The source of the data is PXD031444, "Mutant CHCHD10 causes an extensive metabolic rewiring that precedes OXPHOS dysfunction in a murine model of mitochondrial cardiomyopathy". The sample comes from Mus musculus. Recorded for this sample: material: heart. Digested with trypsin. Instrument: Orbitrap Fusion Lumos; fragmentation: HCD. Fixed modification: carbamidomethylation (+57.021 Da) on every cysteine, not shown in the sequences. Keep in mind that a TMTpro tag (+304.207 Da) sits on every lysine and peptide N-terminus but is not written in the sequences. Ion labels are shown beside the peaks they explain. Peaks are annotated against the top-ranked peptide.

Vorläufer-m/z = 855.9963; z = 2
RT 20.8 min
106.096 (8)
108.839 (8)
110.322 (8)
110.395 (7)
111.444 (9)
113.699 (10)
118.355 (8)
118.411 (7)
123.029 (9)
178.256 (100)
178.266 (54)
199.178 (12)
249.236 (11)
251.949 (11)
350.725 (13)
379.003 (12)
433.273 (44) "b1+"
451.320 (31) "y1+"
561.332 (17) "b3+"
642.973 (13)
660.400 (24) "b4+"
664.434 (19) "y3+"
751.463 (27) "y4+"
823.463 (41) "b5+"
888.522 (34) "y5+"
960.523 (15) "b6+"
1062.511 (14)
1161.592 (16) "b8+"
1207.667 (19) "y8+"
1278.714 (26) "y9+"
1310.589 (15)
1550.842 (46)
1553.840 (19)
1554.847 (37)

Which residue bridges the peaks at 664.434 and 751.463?
The residue matching the gap of 87.029 is serine (S), residue mass 87.032.

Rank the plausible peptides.
- QAGVYHSNVK, probability 0.99

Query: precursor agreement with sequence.
Expected m/z 855.9928; deviation +4.1 ppm.